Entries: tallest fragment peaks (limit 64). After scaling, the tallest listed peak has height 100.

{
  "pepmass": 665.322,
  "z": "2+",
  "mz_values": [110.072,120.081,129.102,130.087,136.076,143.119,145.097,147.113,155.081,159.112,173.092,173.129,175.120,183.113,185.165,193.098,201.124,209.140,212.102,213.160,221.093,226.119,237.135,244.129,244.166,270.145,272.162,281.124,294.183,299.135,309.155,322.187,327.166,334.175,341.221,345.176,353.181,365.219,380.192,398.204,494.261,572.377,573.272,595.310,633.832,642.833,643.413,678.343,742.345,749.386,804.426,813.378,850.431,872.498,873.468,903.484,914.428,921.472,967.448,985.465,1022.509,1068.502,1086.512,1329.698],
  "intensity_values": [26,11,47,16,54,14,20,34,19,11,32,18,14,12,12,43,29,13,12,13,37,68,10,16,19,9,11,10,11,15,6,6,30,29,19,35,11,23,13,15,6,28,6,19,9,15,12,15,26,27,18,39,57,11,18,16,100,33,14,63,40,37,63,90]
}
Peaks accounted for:
- y1 +K, 147.113
- y2 +F, 294.183
- y3 +A, 365.219
- y4 +E, 494.261
- y5 +T, 595.310
- y6 +M[Oxidation], 742.345
- y7 +A, 813.378
- y8 +T, 914.428
- y9 +A, 985.465
- y10 +T, 1086.512
- b3 +GSV, 244.129
- b4 +T, 345.176
- y1-H2O, 129.102
- y1-NH3, 130.087
- y6-CH4SO, 678.343
- y7-CH4SO, 749.386
- y8-CH4SO, 850.431
- y9-CH4SO, 921.472
- y9-H2O, 967.448
- y10-CH4SO, 1022.509
- y10-H2O, 1068.502
- b3-H2O, 226.119
- b4-H2O, 327.166
- b5-H2O, 398.204
- int VTA, 272.162
- F immonium, 120.081
Best match: GSVTATAM[Oxidation]TEAFK (prob. 99%)
Modifications: oxidation on M8
Formula: C56H92N14O21S
Theoretical neutral mass: 1328.6282 Da
Bonds covered: 10 of 12
Source protein: Peptide transporter PTR2 (SMACR_07567, A0A8S8ZVS7)
Stretches of unproven order: G1-V3

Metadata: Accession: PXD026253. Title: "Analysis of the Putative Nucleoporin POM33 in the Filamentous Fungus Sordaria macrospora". Organism: Sordaria macrospora. Mycelium grown 3 d in liquid BMM; anti-TagRFP-T immunoprecipitation on Protein G Dynabeads; SDS-PAGE, lanes cut into 4 pieces, tryptic in-gel digestion, C18 StageTips; nanoLC C18 94 min gradient, Q Exactive HF, top10 HCD DDA; MaxQuant LFQ. The sample: material: mycelium; medium: biomalt maize medium (BMM), liquid; time: 3 days growth; extract: anti-TagRFP-T pulldown, in-gel tryptic digest. The proteins were cleaved with trypsin. Instrument used: Q Exactive HF. These are deconvoluted peaks, so an ion of higher charge, the precursor included, can appear at its 1+ m/z.